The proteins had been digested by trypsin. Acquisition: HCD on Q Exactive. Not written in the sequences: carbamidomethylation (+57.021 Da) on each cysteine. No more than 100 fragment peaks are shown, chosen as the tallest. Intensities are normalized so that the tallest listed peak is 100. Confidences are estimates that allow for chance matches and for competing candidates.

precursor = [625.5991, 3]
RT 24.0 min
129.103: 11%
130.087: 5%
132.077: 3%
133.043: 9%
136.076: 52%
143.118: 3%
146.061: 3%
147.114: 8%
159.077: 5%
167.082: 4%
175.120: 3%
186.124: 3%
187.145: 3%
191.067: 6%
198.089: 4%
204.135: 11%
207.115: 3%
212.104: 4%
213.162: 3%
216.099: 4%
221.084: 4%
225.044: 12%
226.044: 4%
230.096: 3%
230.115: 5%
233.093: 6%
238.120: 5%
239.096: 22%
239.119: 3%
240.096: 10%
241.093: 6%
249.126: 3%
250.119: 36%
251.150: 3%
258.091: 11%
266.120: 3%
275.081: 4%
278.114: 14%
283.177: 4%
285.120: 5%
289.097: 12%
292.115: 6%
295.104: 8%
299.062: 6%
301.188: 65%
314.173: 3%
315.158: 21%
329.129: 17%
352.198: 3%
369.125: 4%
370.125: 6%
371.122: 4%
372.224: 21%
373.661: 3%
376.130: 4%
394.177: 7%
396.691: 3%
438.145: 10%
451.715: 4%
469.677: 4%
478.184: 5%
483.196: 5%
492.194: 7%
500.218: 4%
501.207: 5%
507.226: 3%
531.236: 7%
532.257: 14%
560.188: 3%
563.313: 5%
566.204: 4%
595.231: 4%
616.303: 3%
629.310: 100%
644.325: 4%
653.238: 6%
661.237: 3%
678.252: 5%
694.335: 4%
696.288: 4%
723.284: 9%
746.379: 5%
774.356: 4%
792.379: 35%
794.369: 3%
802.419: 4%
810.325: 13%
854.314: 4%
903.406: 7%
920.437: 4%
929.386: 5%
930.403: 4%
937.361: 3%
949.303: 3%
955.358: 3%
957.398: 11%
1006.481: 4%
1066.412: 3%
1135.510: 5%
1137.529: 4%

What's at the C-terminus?
It is lysine (K).

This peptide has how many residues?
16 residues.

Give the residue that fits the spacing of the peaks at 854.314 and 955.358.
Observed difference: 101.044. Matching residue: threonine (T). Residue mass: 101.048.

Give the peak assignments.
147.114 y1 +K; 204.135 y2 +G; 301.188 y3 +P; 372.224 y4 +A; 532.257 y5 +C; 629.310 y6 +P; 315.158 y6 2+; 792.379 y7 +Y; 396.691 y7 2+; 920.437 y8 +Q; 1135.510 y10 +NT; 278.114 b2 +NY; 438.145 b3 +C; 566.204 b4 +Q; 653.238 b5 +S; 854.314 b7 +SN; 955.358 b8 +T; 129.103 y1-H2O; 130.087 y1-NH3; 186.124 y2-H2O; 283.177 y3-H2O; 903.406 y8-NH3; 937.361 b8-H2O; 250.119 a2; 198.089 int QS-H2O; 212.104 int TQ-H2O; 216.099 int QS; 230.096 int PC-CO; 230.115 int TQ; 258.091 int PC; 289.097 int CQ; 329.129 int PCA; 376.130 int CQS; 492.194 int YPCA; 133.043 imm(C(cam)); 136.076 imm(Y)

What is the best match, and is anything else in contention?
NYCQSSNTQYPCAPGK
Estimated confidence: 0.99

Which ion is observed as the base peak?
m/z 629.310 is labelled y6, which refers to the last 6 residues (PCAPGK), charge 1+.

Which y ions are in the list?
y1, y2, y3, y4, y5, y6, y7, y8 and y10.

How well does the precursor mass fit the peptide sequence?
Error in ppm: +1.7 (calculated m/z 625.5981).

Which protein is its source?
Endochitinase At2g43590 (At2g43590, O24658, Arabidopsis thaliana), residues 144 to 159.